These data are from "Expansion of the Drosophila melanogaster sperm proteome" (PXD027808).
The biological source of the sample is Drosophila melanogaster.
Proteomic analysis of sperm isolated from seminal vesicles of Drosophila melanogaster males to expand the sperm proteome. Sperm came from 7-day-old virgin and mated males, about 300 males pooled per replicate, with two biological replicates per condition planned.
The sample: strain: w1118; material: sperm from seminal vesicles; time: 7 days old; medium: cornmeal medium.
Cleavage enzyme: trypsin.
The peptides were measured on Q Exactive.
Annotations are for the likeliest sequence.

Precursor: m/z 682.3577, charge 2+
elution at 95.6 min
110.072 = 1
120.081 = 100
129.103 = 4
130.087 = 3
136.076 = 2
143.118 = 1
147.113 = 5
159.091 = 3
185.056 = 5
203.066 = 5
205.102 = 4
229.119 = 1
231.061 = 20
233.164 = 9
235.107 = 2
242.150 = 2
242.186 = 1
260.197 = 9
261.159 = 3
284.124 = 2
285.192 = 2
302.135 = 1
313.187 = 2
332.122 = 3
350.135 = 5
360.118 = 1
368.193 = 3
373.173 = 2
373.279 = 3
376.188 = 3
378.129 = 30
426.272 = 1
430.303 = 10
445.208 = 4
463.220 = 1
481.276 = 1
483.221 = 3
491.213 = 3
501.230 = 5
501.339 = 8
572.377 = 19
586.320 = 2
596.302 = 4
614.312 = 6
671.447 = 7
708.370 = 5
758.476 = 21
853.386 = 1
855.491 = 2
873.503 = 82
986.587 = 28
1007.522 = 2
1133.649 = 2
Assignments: y1+ at 147.113 | y2+ at 260.197 | y3+ at 373.279 | y4+ at 430.303 | y5+ at 501.339 | y6+ at 572.377 | y7+ at 671.447 | y8+ at 758.476 | y9+ at 873.503 | y10+ at 986.587 | y11+ at 1133.649 | b2+ at 231.061 | b3+ at 378.129 | b4+ at 491.213 | y1-H2O+ at 129.103 | y1-NH3+ at 130.087 | y2-H2O+ at 242.186 | y9-H2O+ at 855.491 | b3-H2O+ at 360.118 | a2+ at 203.066 | a3+ at 350.135 | a4+ at 463.220 | int. ID at 229.119 | int. FI-CO at 233.164 | int. VAA at 242.150 | int. FI at 261.159 | int. DSV-H2O at 284.124 | int. DSV at 302.135 | int. AAGI at 313.187 | int. DSVA at 373.173 | int. DFI at 376.188 | imm. F at 120.081
Plausible peptides:
1) DDFIDSVAAGILK, probability 99%
Mods: none
Precursor error: -1.6 ppm
Intensity explained: 87%
Cleavages seen: 11 of 12
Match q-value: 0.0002
Order taken from the database: none